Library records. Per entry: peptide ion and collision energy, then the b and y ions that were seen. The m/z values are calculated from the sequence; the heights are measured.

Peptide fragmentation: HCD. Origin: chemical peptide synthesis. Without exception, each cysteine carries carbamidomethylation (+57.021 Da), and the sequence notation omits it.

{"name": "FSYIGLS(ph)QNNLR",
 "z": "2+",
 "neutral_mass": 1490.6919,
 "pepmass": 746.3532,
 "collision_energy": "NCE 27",
 "Mz": [175.119,235.108,288.203,398.171,402.246,462.719,491.229,511.255,516.289,547.771,568.277,629.303,644.347,672.819,681.361,811.346,924.430,981.451,1094.535,1257.599,1344.631],
 "RelativeIntensity": [100,170,70,699,80,10,30,180,170,340,80,270,150,30,40,350,80,999,210,50,10],
 "ion": ["y1","b2","y2","b3","y3","y7^2","y8^2","b4","y4","y9^2","b5","y10^2","y5","y11^2","b6","y6","y7","y8","y9","y10","y11"]}

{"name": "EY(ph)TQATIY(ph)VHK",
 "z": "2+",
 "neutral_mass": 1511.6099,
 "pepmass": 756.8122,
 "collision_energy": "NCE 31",
 "Mz": [147.113,284.172,373.080,383.240,474.127,570.776,602.186,626.270,692.291,739.354,840.402,911.439,1039.497,1140.545],
 "RelativeIntensity": [150,430,350,220,160,40,40,729,50,500,999,739,30,260],
 "ion": ["y1","y2","b2","y3","b3","y9^2","b4","y4","y10^2","y5","y6","y7","y8","y9"]}

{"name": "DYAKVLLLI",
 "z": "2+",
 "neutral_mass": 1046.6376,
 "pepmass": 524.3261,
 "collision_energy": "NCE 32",
 "Mz": [132.102,245.186,279.098,350.135,478.230,577.298,690.382,769.555,803.466,916.550],
 "RelativeIntensity": [939,519,180,100,120,260,799,120,999,150],
 "ion": ["y1","y2","b2","b3","b4","b5","b6","y7","b7","b8"]}

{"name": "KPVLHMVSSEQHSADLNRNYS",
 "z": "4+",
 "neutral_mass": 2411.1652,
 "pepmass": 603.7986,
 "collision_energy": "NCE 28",
 "Mz": [106.050,269.113,288.187,353.707,403.241,438.307,446.757,458.571,487.582,511.261,520.244,539.257,549.603,554.795,575.366,588.773,613.276,618.824,653.300,658.962,677.346,687.353,715.360,760.840,762.031,766.384,804.356,853.890,881.411,919.410,952.448,1039.480],
 "RelativeIntensity": [233,33,300,266,233,33,67,33,100,33,67,67,67,67,333,166,67,133,166,67,100,67,67,133,999,166,666,400,133,166,233,166],
 "ion": ["y1","y2","b5^2","b6^2","b7^2","b4","b8^2","b12^3","b13^3","b14^3","y9^2","y4","b15^3","b10^2","b5","y10^2","y16^3","b11^2","y5","y17^3","b18^3","b12^2","b19^3","y13^2","y20^3","y6","y14^2","y15^2","y7","y16^2","y8","y9"]}

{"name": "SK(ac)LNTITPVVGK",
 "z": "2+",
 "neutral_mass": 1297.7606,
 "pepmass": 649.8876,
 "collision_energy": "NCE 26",
 "Mz": [147.113,204.134,258.145,303.203,371.229,485.272,499.324,586.320,600.372,606.372,699.404,713.456,800.451,814.503,928.546,996.572,1041.630,1095.641],
 "RelativeIntensity": [30,270,999,130,420,80,380,70,320,40,40,210,60,250,729,10,799,50],
 "ion": ["y1","y2","b2","y3","b3","b4","y5","b5","y6","y11^2","b6","y7","b7","y8","y9","b9","y10","b10"]}

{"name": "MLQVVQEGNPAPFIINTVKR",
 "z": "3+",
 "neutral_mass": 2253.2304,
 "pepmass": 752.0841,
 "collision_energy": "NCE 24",
 "Mz": [245.132,373.190,472.259,544.335,571.327,628.380,685.401,699.386,713.912,730.457,778.433,828.428,842.462,891.997,941.531,999.493,1005.560,1087.662,1255.752],
 "RelativeIntensity": [115,615,384,230,269,230,77,38,500,77,346,77,884,999,653,115,154,346,115],
 "ion": ["b2","b3","b4","y9^2","b5","y11^2","y12^2","b6","y13^2","y6","y14^2","b7","y15^2","y16^2","y17^2","b9","y18^2","y9","y11"]}

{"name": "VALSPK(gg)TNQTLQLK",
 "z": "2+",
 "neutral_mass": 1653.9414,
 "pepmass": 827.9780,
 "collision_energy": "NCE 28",
 "Mz": [147.113,171.113,260.197,284.197,371.229,388.255,463.259,501.340,594.341,602.387,634.354,642.867,686.383,730.446,742.925,778.444,844.489,945.536,1187.674,1267.700,1284.727,1371.759],
 "RelativeIntensity": [70,100,60,80,100,50,30,20,50,30,50,999,470,20,60,30,60,140,30,30,390,120],
 "ion": ["y1","b2","y2","b3","b4","y3","b8^2","y4","y9^2","y5","b11^2","y10^2","y11^2","y6","y12^2","y13^2","y7","y8","y9","b11","y10","y11"]}